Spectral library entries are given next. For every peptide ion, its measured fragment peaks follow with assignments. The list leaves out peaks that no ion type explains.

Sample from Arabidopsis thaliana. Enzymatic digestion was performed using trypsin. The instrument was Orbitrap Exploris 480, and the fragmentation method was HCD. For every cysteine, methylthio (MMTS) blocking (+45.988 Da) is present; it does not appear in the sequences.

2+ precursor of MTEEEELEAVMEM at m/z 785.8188
150.059, 31% [y1]
215.086, 10% [b2-H2O]
231.116, 7% [int VM]
233.096, 27% [b2]
243.136, 7% [int EL]
261.091, 100% [y2-H2O]
370.126, 6% [int EEE-H2O]
372.177, 6% [int EEL]
388.137, 7% [int EEE]
410.144, 11% [y3]
491.181, 7% [b4]
620.225, 13% [b5]
749.268, 15% [b6]
862.348, 11% [b7]
991.393, 16% [b8]
1044.423, 10% [b9-H2O]
1062.435, 17% [b9]
Est. probability: 99%

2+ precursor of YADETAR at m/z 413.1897
136.076, 100% [imm. Y]
158.093, 2% [y1-NH3]
175.120, 15% [y1]
207.113, 31% [a2]
229.130, 3% [y2-NH3]
235.108, 5% [b2]
245.078, 3% [int DE]
246.157, 3% [y2]
347.205, 8% [y3]
350.136, 2% [b3]
458.237, 2% [y4-H2O]
476.247, 16% [y4]
591.275, 44% [y5]
662.312, 44% [y6]
Est. probability: 99%